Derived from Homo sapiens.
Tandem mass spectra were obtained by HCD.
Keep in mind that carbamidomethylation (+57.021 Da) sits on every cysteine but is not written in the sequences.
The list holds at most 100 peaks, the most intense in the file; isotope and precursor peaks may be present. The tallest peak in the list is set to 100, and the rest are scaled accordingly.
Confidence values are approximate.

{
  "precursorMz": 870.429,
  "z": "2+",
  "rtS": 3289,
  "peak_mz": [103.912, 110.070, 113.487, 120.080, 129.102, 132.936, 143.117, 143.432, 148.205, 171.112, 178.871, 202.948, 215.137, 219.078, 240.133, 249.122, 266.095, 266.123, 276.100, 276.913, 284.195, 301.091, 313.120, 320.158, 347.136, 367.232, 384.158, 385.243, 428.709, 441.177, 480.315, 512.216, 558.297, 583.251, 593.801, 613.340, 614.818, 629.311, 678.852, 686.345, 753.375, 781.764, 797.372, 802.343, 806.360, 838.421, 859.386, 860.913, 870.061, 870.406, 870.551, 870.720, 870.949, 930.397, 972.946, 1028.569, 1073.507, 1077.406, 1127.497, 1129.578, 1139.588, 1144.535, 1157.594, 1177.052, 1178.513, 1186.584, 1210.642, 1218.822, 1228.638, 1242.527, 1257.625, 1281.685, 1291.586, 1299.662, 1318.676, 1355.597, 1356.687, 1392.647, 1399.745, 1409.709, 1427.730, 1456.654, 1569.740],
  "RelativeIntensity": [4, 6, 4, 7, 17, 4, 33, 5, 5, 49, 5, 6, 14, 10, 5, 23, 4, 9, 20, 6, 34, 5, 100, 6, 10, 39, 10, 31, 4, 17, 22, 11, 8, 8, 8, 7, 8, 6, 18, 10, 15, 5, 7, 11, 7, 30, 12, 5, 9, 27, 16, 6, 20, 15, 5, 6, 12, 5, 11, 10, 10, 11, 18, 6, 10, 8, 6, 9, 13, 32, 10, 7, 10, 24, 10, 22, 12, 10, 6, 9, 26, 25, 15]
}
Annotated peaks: 313.120 y2 | 384.158 y3 | 441.177 y4 | 512.216 y5 | 583.251 y6 | 1127.497 y11 | 1242.527 y12 | 1355.597 y13 | 1456.654 y14 | 1569.740 y15 | 171.112 b2 | 284.195 b3 | 385.243 b4 | 1028.569 b10 | 1157.594 b11 | 1228.638 b12 | 614.818 b12++ | 1299.662 b13 | 1356.687 b14 | 678.852 b14++ | 1427.730 b15 | 249.122 y2-CH4SO | 320.158 y3-CH4SO | 806.360 y9-CH4SO | 367.232 b4-H2O | 480.315 b5-H2O | 1139.588 b11-H2O | 1210.642 b12-H2O | 1409.709 b15-H2O | 143.117 a2 | 838.421 p-CH4SO++ | 215.137 int LT | 219.078 int AM(+15.99) | 276.100 int GAM(+15.99) | 347.136 int AGAM(+15.99) | 120.080 Imm-F
ID: AVLTIDEKGTEAAGAM(+15.99)F (99%)
Mods: oxidation on M16 | Molecular formula: C75H122N18O27S | Theoretical neutral mass: 1738.8448 Da | From protein: Alpha-1-antitrypsin (SERPINA1, P01009) | Organism: Homo sapiens | Residues whose order the peaks leave open: A1-V2, E7-T10, M16-F17